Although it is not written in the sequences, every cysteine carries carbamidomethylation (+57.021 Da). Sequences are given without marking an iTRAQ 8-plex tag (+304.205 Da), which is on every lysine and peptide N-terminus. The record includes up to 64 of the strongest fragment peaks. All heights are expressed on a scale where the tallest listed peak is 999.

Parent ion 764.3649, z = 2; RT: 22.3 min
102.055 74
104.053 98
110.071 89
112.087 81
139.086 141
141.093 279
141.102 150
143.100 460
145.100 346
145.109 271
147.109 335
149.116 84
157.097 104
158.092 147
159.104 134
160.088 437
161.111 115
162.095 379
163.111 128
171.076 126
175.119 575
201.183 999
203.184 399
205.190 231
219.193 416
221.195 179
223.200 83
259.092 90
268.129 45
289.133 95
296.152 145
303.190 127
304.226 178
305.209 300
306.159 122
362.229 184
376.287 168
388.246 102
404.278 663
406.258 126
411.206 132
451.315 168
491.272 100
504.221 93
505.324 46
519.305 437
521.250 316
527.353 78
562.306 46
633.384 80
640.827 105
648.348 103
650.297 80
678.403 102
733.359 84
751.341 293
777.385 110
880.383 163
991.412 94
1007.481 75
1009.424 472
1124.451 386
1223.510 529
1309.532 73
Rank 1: VDEETENTMR [99%]
Modifications: only the fixed ones; Formula: C54[13C]7H102N17[15N]O25S; Calculated monoisotopic mass: 1526.7189 Da; Error: -2.4 ppm
Annotation: y1 (175.119); y2 (306.159); y4 (521.250); y5 (650.297); y6 (751.341); y7 (880.383); y8 (1009.424); y9 (1124.451); b1 (404.278); b2 (519.305); b3 (648.348); b4 (777.385); b6 (1007.481); y1-NH3 (158.092); y2-NH3 (289.133); y4-NH3 (504.221); y8-H2O (991.412); a1 (376.287); imm(E) (102.055); imm(M) (104.053); imm(R-NH3) (112.087)

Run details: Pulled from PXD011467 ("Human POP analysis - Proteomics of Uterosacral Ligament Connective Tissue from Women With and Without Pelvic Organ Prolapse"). Organism of origin: Homo sapiens. Recorded for this sample: material: uterosacral ligament connective tissue. Protein cleavage by trypsin. Instrument: Q Exactive.